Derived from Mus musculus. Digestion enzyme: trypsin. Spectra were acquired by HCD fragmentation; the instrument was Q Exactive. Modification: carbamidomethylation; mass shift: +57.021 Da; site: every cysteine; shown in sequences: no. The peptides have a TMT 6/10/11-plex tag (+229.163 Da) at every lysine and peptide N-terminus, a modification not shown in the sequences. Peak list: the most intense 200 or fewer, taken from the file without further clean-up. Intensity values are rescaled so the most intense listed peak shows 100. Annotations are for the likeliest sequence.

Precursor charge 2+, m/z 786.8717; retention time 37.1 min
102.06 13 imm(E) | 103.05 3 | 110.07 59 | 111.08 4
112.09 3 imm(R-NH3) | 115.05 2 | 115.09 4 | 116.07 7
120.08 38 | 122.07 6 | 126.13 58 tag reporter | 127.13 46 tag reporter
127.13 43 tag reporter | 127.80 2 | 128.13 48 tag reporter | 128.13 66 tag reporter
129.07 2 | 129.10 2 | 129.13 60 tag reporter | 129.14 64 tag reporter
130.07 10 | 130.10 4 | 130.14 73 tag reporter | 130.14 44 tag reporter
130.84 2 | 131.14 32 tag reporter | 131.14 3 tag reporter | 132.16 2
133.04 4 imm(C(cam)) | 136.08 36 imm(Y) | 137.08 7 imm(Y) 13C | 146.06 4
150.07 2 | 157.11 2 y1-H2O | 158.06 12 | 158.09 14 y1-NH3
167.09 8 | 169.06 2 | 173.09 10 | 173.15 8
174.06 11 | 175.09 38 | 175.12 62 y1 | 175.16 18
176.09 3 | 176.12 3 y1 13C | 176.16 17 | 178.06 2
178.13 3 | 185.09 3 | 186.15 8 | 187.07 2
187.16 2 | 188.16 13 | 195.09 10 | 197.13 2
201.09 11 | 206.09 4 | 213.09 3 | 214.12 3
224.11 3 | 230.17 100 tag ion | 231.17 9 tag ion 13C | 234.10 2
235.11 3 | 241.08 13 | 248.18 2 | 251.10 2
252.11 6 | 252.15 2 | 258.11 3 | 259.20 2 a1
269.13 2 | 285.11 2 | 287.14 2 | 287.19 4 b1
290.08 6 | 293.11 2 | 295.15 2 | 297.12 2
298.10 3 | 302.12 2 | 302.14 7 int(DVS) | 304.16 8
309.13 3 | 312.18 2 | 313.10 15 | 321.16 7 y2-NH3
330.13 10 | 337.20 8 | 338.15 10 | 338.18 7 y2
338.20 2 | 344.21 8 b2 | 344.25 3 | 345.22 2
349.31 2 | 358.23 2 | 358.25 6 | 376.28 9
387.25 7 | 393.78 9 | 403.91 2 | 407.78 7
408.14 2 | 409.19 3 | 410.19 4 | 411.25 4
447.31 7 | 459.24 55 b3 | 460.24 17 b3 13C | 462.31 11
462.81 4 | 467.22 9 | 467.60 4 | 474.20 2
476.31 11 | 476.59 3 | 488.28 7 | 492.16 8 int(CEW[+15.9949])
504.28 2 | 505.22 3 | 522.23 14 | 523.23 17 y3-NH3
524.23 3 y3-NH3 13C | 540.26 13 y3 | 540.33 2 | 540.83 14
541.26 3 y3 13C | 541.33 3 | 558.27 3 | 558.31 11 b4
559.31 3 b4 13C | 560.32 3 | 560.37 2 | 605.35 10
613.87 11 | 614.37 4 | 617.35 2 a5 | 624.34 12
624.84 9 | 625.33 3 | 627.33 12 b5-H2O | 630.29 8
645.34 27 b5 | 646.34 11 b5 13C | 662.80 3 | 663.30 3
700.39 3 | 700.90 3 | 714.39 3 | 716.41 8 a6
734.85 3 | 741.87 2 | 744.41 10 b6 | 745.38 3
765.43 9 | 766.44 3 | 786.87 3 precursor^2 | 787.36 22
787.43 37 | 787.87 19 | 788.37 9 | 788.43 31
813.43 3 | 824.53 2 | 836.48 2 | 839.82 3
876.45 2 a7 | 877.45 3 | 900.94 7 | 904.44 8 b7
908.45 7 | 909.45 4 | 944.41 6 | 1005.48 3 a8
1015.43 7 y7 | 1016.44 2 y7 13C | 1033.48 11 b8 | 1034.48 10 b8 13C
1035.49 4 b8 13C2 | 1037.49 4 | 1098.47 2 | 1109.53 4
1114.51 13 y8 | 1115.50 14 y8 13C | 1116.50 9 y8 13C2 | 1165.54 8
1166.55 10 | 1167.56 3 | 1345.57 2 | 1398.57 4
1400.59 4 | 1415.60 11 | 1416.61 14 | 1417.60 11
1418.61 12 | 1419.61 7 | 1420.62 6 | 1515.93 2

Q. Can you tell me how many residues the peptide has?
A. Residue count: 11.

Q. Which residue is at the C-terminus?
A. That is arginine (R).

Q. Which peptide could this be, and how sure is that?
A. GGDVSVCEW[+15.9949]YR
Reliability: probable

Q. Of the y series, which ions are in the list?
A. y1, y2, y3, y7 and y8.

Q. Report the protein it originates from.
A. Cytochrome c oxidase subunit 6B1 (Cox6b1, P56391), residues 48 to 58.

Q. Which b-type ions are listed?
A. b1, b2, b3, b4, b5, b6, b7 and b8.